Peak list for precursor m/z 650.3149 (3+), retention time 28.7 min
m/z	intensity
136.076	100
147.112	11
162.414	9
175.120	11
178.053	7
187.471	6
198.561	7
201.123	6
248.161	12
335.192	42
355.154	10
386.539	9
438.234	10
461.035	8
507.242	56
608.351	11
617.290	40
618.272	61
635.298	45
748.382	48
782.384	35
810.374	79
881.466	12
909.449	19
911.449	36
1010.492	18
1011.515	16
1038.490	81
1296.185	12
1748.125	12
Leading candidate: YYRPTEVEYLQGDSTK
Reliability: near certain, 99%
Mods: none; Molecular formula: C87H129N21O30; Error: +0.7 ppm; Cleavages seen: 9 of 15; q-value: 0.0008; Protein: GDP-mannose 4,6 dehydratase (gmds, A0A1S3KJC7); Location: 328-343; Species: Salmo salar
Annotation: [(147.112, "y1 +K"), (248.161, "y2 +T"), (335.192, "y3 +S"), (507.242, "y5 +GD"), (635.298, "y6 +Q"), (748.382, "y7 +L"), (911.449, "y8 +Y"), (810.374, "b6"), (909.449, "b7 +V"), (1038.490, "b8 +E"), (617.290, "y6-H2O"), (618.272, "y6-NH3"), (782.384, "a6"), (1010.492, "a8"), (136.076, "Imm-Y")]

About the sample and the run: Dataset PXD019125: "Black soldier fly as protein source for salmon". The sample was taken from Salmo salar. Recorded for this sample: material: skin mucus; time: 7 weeks of feeding. Cleavage enzyme: trypsin. MS/MS on Q Exactive, fragmentation by HCD.